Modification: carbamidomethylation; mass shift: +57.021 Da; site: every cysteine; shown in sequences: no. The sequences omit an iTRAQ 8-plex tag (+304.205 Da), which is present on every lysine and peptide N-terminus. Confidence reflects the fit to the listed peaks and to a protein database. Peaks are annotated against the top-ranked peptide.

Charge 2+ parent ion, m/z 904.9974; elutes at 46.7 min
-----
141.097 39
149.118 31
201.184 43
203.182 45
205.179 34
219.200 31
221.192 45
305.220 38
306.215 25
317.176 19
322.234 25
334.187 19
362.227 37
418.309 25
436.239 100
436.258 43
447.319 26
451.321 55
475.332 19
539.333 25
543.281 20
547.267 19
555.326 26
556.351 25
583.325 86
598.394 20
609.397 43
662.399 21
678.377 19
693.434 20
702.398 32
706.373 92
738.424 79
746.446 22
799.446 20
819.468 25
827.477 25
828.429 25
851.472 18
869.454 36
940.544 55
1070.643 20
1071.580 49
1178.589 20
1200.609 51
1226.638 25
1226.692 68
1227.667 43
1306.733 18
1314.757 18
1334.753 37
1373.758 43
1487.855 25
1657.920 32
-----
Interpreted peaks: 436.258 is b1 | 451.321 is y1 | 555.326 is a2 | 583.325 is b2 | 609.397 is y3 | 678.377 is y9-H2O^2 | 738.424 is y4 | 851.472 is y5-H2O | 940.544 is b5 | 1071.580 is b6 | 1200.609 is b7 | 1226.692 is y8 | 1373.758 is y9
Peptide matches:
1. MFPFIMEGTK - almost certain, 99%
Error: -1.3 ppm
Bond coverage: 6 of 9
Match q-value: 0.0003
Source protein: Cytoskeleton-associated protein 5 (Ckap5, A2AGT5)
Taxon: Mus musculus
Neutral mass: 1807.980 Da
Order not shown by the fragments: P3-I5, G8-T9

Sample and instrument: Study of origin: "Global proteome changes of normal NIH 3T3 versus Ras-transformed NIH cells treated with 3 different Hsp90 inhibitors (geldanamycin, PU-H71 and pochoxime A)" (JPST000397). Source species: Mus musculus. Proteins were digested with trypsin. What were the spectra measured on? TripleTOF 5600.